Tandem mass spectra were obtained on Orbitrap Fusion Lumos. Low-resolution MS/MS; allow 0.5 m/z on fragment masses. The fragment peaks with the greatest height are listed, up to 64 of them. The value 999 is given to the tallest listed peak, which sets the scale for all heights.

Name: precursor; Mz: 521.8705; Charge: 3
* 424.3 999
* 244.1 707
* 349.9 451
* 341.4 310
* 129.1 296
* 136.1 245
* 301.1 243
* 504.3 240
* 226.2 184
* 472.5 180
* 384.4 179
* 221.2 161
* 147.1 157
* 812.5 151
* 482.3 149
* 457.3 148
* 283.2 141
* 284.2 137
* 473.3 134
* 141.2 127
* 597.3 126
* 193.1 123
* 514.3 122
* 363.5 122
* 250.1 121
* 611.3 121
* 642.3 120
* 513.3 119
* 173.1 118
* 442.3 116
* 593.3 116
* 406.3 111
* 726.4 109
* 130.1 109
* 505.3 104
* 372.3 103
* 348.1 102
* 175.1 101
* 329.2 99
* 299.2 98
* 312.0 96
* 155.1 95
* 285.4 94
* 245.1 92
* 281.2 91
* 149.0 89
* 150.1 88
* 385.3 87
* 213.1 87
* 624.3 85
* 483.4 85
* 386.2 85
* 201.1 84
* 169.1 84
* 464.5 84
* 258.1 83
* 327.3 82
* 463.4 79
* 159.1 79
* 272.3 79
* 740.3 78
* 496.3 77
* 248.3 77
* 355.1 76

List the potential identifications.
KAEGAGT[Phospho]EEEGT[Phospho]PK [confident, 99%]

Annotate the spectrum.
| m/z | ion |
|---|---|
| 147.1 | y(1)+ +K |
| 244.1 | y(2)+ +P |
| 482.3 | y(4)+ +GT[Phospho] |
| 611.3 | y(5)+ +E |
| 740.3 | y(6)+ +E |
| 329.2 | b(3)+ +KAE |
| 457.3 | b(5)+ +GA |
| 514.3 | b(6)+ +G |
| 348.1 | b(7)++ +T[Phospho] |
| 129.1 | y(1)-H2O+ |
| 226.2 | y(2)-H2O+ |
| 327.3 | y(3)-H3PO4+ |
| 513.3 | y(5)-H3PO4+ |
| 642.3 | y(6)-H3PO4+ |
| 496.3 | b(6)-H2O+ |
| 597.3 | b(7)-H3PO4+ |
| 299.2 | b(7)-H3PO4++ |
| 726.4 | b(8)-H3PO4+ |

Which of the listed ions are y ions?
y1, y2, y4, y5 and y6.

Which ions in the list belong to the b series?
b3, b5, b6 and b7.

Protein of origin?
Brain acid soluble protein 1 (Basp1, Q91XV3), residues 25 to 38.